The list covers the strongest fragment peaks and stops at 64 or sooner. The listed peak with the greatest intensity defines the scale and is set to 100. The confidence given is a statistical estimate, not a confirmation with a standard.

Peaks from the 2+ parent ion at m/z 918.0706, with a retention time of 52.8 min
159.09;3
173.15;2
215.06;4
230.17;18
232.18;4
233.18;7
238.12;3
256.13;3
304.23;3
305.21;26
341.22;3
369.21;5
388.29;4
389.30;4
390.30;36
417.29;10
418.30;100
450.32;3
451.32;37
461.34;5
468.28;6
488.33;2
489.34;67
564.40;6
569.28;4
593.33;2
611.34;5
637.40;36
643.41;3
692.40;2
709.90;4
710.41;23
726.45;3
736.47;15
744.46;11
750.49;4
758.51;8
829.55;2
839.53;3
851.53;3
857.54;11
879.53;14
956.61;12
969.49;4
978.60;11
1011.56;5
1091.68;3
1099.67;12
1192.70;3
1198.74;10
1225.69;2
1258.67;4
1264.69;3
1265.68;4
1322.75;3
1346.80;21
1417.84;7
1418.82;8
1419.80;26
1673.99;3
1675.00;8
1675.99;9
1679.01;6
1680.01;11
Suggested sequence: [TMTpro]-LAPGTIVE[Methyl]VWK[TMTpro] (prob. 90%)
PTMs: a TMTpro tag on the N-terminus, methylation on E8 and a TMTpro tag on K11
Theoretical neutral mass: 1834.1214 Da
Error: +2.9 ppm
Share of listed intensity explained: 68%
Backbone bonds with an ion: 9 of 10
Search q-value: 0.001
Measured neutral mass: 1834.127 Da
Stretches of unproven order: P3-G4
Fragment annotation: 159.09 [Imm-W]; 238.12 [PGT-H2O internal]; 256.13 [PGT internal]; 305.21 [whole tag]; 369.21 [PGTI internal]; 390.30 [a1]; 418.30 [b1]; 451.32 [y1]; 461.34 [a2]; 468.28 [PGTIV internal]; 489.34 [b2]; 611.34 [PGTIVE[Methyl] internal]; 637.40 [y2]; 643.41 [b4]; 726.45 [b5-H2O]; 736.47 [y3]; 744.46 [b5]; 829.55 [a6]; 839.53 [b6-H2O]; 857.54 [b6]; 879.53 [y4]; 956.61 [b7]; 978.60 [y5]; 1091.68 [y6]; 1099.67 [b8]; 1198.74 [b9]; 1346.80 [y9]; 1417.84 [y10]

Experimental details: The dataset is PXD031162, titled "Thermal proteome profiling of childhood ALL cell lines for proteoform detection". In terms of species, the sample is from Homo sapiens. Experimental condition: material: cells; health: childhood B cell precursor acute lymphoblastic leukemia; extract: soluble protein after heat treatment; fraction: 56. Protease: trypsin. Spectra from Q Exactive HF, fragmentation method HCD.